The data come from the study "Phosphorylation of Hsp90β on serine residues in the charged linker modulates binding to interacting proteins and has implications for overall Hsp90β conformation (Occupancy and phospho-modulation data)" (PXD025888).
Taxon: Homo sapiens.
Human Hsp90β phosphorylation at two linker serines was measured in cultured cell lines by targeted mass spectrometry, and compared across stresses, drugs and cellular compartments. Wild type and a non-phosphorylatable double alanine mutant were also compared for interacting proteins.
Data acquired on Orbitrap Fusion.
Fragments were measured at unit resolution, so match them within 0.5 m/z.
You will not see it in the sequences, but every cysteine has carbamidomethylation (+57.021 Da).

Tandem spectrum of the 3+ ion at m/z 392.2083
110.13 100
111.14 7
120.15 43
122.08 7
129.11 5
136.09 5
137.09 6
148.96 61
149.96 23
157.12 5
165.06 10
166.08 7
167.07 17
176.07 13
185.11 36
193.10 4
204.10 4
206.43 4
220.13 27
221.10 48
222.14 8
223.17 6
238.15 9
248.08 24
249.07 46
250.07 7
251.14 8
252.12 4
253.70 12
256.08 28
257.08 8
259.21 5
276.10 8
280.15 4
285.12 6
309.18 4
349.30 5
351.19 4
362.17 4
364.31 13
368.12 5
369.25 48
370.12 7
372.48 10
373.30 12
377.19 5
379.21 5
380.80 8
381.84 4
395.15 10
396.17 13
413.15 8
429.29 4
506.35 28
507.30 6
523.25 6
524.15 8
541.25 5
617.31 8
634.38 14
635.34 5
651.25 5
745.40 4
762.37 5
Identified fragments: y1 +R(+10.01) = 185.11, y2 +A = 256.08, y3 +L = 369.25, y4 +H = 506.35, y4^2 = 253.70, y5 +Q = 634.38, y6 +Q = 762.37, b3 +QHF = 413.15, b4 +Q = 541.25, y1-H2O = 167.07, y3-H2O = 351.19, b2-H2O = 248.08, b2-NH3 = 249.07, b3-NH3 = 396.17, b4-H2O = 523.25, b5-H2O = 651.25, a2 or y2-H2O = 238.15, y8^2 or b4-NH3 = 524.15, immonium H = 110.13, immonium F = 120.15, y3+i = 370.12, y4+i = 507.30, y5+i = 635.34
Call: QHFQQHLAR(+10.01)
P(correct): 0.99
Runners-up: nothing close
Modified residues: a heavy SILAC label on R9
Molecular formula: C45[13C]6H77N15[15N]4O13
Calculated mass: 1173.6031 Da
Precursor mass error: -0.0 ppm
Backbone bonds with an ion: 6 of 8
Protein: Deubiquitinating protein VCPIP1 (VCPIP1, Q96JH7)
Protein positions: 244-252
Observed mass: 1173.603 Da
Order not fixed by the main ion series: Q1-F3